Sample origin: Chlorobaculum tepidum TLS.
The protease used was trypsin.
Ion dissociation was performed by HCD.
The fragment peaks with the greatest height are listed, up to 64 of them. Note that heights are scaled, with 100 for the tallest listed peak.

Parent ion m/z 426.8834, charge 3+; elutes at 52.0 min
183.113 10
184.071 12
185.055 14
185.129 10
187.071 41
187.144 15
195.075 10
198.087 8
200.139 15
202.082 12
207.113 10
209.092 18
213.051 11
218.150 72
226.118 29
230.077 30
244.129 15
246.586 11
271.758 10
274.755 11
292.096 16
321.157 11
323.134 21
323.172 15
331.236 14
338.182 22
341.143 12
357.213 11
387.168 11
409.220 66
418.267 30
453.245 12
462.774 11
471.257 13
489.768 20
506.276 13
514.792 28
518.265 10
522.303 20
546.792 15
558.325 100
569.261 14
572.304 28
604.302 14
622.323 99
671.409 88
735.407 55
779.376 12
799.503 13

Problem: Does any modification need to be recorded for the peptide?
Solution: Yes, as follows: oxidation on M8.

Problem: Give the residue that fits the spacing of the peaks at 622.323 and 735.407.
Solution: The residue mass of leucine or isoleucine (L/I) is 113.084, which matches the gap of 113.084.

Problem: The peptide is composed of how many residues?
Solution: Residue count: 12.

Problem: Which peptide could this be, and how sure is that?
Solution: ADNDKLGM(+15.99)SLAK
Assignment confidence: very high

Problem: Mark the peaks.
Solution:
mz,ion
218.150,y2
331.236,y3
418.267,y4
622.323,y6
735.407,y7
489.768,y9^2+
546.792,y10^2+
604.302,y11^2+
187.071,b2
200.139,y2-H2O
558.325,y6-CH4SO
671.409,y7-CH4SO
799.503,y8-CH4SO
514.792,y10-CH4SO^2+
572.304,y11-CH4SO^2+
292.096,int(GM(+15.99)S)
357.213,int(DKL)
471.257,int(NDKL)

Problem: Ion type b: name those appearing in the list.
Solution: b2.

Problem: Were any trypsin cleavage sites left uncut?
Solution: It contains 1, located after K5.

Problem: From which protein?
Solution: Elongation factor G (fusA-1, Q8KAG9), residues 426 to 437.

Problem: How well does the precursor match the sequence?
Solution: The deviation from the calculated m/z of 426.8835 is -0.1 ppm.